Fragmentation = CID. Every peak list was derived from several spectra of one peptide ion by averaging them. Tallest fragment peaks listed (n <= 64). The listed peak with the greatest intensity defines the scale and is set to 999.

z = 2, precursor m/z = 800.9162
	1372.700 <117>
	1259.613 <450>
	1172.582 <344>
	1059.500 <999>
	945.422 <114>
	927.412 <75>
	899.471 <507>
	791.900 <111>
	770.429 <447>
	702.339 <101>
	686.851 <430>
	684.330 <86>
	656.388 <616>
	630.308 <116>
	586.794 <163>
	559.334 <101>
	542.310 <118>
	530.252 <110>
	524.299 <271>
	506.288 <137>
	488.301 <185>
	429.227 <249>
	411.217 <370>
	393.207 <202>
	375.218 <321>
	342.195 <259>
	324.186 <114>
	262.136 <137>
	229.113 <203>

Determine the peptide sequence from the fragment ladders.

The precursor is at m/z 800.9162, its charge is 2+, and its neutral mass is 1599.818 Da.

y ladder as read from the C-terminus, with water plus a proton (19.018) as the base:
y2 262.136: +243.118 = a gap that may be D + K, or G + W, or R + S (this step gives no order)
y3 375.218: +113.082 = L/I
y4 488.301: +113.083 = L/I
y5 559.334: +71.033 = A
y6 656.388: +97.054 = P
y7 770.429: +114.041 = N
y8 899.471: +129.042 = E
y 1059.500: +160.029 = a gap that may be C + G (this step gives no order)
y 1172.582: +113.082 = L/I
y 1259.613: +87.031 = S
y 1372.700: +113.087 = L/I
From the last y ion to the intact peptide (MH+): 228.13 = a gap that may be D + L/I, or E + V (this step gives no order)

Series: b; read from: N-terminus; start: a proton (1.007):
b2 229.113: +228.106 = a gap that may be D + L/I, or E + V, or M + P, or N + N (this step gives no order)
b3 342.195: +113.082 = L/I
b4 429.227: +87.032 = S
b5 542.310: +113.083 = L/I
b 702.339: +160.029 = a gap that may be C + G (this step gives no order)
b 945.422: +243.083 = a gap that may be D + Q, or E + N, or G + W (this step gives no order)

Reading, N- to C-terminus: {228.106}LSL{160.029}ENPALL{243.118} (unresolved stretches are given as masses). Leu and Ile weigh the same, so both are written L.

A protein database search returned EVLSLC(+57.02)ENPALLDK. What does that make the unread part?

228.106 Da is EV, whose residues add up to 228.111.
160.029 Da is C(+57.02), whose residues add up to 160.031.
243.118 Da is DK, whose residues add up to 243.122.
Total: 1599.818 Da calculated, 1599.818 Da from the precursor.

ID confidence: 99%
Assigned peaks: 262.136 = y2, 375.218 = y3, 488.301 = y4, 559.334 = y5, 656.388 = y6, 770.429 = y7, 899.471 = y8, 1059.500 = y9, 530.252 = y9^2, 1172.582 = y10, 586.794 = y10^2, 1259.613 = y11, 630.308 = y11^2, 1372.700 = y12, 686.851 = y12^2, 229.113 = b2, 342.195 = b3, 429.227 = b4, 542.310 = b5, 702.339 = b6, 945.422 = b8, 324.186 = b3-H2O, 411.217 = b4-H2O, 524.299 = b5-H2O, 684.330 = b6-H2O, 927.412 = b8-H2O, 791.900 = prec-H2O^2